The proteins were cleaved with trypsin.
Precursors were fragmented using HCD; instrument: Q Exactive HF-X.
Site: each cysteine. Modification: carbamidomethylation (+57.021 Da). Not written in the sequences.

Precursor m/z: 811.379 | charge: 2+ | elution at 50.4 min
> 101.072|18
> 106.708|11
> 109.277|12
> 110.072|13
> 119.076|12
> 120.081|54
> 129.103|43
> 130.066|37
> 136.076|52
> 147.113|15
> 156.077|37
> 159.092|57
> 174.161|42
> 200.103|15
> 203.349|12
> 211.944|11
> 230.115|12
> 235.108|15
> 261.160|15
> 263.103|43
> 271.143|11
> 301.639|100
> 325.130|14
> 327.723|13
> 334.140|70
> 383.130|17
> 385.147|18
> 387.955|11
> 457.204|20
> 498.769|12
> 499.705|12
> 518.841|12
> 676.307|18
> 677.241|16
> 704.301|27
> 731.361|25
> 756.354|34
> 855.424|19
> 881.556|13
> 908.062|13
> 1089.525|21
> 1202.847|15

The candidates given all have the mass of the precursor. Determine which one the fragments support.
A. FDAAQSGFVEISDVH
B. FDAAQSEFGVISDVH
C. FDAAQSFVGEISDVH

C - FDAAQSFVGEISDVH.

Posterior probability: 99%
Explained peaks: 101.07 imm(Q); 110.07 imm(H); 120.08 imm(F); 156.08 y1+; 235.11 a2+; 263.10 b2+; 271.14 internal AAQ; 334.14 b3+; 457.20 y4+; 756.35 y7+; 855.42 y8+; 1089.53 y10+